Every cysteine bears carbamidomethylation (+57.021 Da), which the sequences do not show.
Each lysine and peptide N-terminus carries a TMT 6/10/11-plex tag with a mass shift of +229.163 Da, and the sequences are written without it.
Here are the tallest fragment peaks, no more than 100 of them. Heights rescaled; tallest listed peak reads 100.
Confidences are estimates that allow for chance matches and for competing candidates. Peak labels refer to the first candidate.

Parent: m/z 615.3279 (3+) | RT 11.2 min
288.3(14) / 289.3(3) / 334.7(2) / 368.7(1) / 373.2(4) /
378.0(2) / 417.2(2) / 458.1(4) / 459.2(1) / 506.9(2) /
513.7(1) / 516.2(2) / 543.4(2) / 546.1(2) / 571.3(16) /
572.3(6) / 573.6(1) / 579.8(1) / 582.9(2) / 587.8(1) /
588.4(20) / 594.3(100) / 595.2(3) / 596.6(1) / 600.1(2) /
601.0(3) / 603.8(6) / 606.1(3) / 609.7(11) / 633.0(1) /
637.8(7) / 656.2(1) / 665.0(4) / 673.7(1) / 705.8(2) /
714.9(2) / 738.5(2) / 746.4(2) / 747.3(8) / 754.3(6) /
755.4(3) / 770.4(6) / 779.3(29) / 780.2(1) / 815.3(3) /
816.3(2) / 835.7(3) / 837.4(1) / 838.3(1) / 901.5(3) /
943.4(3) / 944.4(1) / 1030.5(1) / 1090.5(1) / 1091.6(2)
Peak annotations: 288.3 y2 +LR, 516.2 y4 +VE, 754.3 y6 +HT, 901.5 y7 +M[Oxidation], 588.4 y9^2+ +FQ, 637.8 y10^2+ +P, 458.1 b2 +NN, 571.3 b3 +I, 815.3 b5 +PF, 943.4 b6 +Q, 1090.5 b7 +M[Oxidation], 665.0 b9^2+ +HT, 779.3 b11^2+ +VE, 459.2 b2 isotope, 572.3 b3 isotope, 755.4 y6 isotope, 816.3 b5 isotope, 944.4 b6 isotope
Candidates:
  NNIPFQM[Oxidation]HTVELR - 0.99
Modifications: oxidation on M7; Chemical formula: C78[13C]4H131N22[15N]O23S; Monoisotopic mass: 1842.9613 Da; Error: +0.3 ppm; Bond coverage: 8 of 12; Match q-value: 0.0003; Protein match: Glutathione S-transferase theta-1 (Gstt1, Q64471); Location: 24-36; Measured neutral mass: 1842.962 Da

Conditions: The biological source of the sample is Mus musculus. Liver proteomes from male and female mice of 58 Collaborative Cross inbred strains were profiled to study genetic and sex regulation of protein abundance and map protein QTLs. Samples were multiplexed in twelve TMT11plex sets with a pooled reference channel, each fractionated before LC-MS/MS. The sample: material: liver; strain: Collaborative Cross inbred strains (mixed); mixed: 10 Collaborative Cross mice of both sexes plus pooled reference channel. Enzyme: trypsin. Data were collected with CID fragmentation on Orbitrap Fusion Lumos. MS2 resolution: low (0.5 m/z tolerance).